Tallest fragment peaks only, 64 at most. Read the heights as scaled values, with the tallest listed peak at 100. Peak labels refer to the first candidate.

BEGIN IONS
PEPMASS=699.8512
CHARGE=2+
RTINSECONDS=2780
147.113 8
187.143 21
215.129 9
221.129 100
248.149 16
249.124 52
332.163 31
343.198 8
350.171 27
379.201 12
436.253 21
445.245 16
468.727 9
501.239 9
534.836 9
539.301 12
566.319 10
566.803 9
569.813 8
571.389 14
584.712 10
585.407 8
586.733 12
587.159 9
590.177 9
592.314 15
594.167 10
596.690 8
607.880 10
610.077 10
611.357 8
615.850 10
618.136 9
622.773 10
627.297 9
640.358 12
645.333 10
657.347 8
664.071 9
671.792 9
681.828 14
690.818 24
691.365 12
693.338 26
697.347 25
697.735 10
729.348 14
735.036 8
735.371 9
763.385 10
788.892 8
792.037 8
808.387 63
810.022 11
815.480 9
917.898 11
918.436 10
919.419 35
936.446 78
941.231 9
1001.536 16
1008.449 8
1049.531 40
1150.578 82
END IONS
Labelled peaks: y1 at 147.113, y3 at 379.201, y6 at 592.314, y8 at 808.387, y9 at 936.446, y9^2 at 468.727, y10 at 1049.531, y11 at 1150.578, b2 at 249.124, b3 at 350.171, y9-18 at 918.436, y9-17 at 919.419, b3-18 at 332.163, b4-18 at 445.245, a2 at 221.129, internal TLQ at 343.198
Best candidate: TFTLQDTGVGMTK (confidence 0.99)
Mods: none; Formula: C60H99N15O21S; Calculated monoisotopic mass: 1397.6861 Da; Backbone bonds with an ion: 7 of 12; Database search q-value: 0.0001; Protein's organism: Toxoplasma gondii; Observed mass: 1397.688 Da

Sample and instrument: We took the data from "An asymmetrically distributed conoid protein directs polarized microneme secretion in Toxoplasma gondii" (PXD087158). The specimen is from Toxoplasma gondii ME49. Conditions of this sample: extract: streptavidin enrichment of biotinylated proteins, in-gel tryptic digest. Digestion was done with trypsin.